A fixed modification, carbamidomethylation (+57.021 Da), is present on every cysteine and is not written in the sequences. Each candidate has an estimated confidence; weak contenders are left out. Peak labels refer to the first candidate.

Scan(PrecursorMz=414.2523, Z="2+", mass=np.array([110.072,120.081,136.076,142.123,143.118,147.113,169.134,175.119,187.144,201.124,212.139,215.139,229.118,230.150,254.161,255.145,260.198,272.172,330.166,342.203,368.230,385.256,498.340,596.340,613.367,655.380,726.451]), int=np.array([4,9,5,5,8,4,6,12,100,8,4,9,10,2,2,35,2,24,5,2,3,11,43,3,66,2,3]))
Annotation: y1 +R 175.12, y2 +P 272.17, y3 +I 385.26, y4 +I 498.34, y5 +D 613.37, y6 +L 726.45, b2 +TL 215.14, b3 +D 330.17, y2-H2O 254.16, y2-NH3 255.15, y3-NH3 368.23, y5-NH3 596.34, a2 187.14, LD-CO internal 201.12, LD internal 229.12, LDI internal 342.20
Top hit: TLDIIPR
Estimated confidence: 99%
Formula: C37H66N10O11 | Calculated mass: 826.4913 Da | Order not shown by the fragments: none

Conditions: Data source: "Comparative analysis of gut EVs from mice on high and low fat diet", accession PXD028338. The biological material was derived from Mus musculus. The study asks whether the gut senses metabolic changes and passes them to other tissues through extracellular vesicles. Small intestine-derived extracellular vesicles from mice fed a low-fat diet (healthy) or a high-fat diet (diet-induced prediabetes) were compared by label-free proteomics, with three mice per diet. Experimental condition: material: small intestine-derived extracellular vesicles; treatment: high-fat diet; extract: ultracentrifugation and sucrose cushion EV pellet. Enzyme used for proteolysis: trypsin. Acquired on Q Exactive HF.